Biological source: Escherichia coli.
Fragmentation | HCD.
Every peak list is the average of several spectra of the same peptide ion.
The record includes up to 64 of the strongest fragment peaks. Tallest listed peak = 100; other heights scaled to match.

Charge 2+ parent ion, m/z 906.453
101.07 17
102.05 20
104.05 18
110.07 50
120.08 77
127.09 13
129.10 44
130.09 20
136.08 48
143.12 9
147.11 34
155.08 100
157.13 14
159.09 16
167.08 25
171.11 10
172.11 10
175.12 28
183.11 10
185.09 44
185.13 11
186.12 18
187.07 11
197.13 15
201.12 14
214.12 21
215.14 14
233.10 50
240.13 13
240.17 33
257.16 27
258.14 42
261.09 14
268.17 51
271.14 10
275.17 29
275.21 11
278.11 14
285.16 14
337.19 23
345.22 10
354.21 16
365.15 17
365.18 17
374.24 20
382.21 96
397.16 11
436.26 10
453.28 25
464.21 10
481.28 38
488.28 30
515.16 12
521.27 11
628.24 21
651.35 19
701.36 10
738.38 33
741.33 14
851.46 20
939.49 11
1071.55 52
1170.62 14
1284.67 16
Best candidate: EMPGLNVGYLSYNVQK
How sure: 99%
Mods: none
Elemental formula: C81H126N20O25S
Theoretical neutral mass: 1810.8924 Da
Matched intensity: 52%
From protein: Dipeptide-binding protein (dppA, P23847)
Stretches of unproven order: E1-M2, P3-L5, G8-Y9
Fragment ions:
382.21  internal PGLN
1071.55  y9
268.17  internal PGL
233.10  a2
136.08  immonium Y
129.10  y1-H2O
258.14  y2-NH3
481.28  internal PGLNV
147.11  y1
738.38  y6
488.28  y4
275.17  y2
257.16  y2-H2O
851.46  y7
102.05  a1
130.09  y1-NH3
374.24  y3
651.35  y5
104.05  immonium M
365.15  internal SYN
101.07  immonium Q
1284.67  y11
1170.62  y10
261.09  b2
285.16  internal GLN
397.16  b4-H2O
271.14  internal NVG
464.21  internal SYNV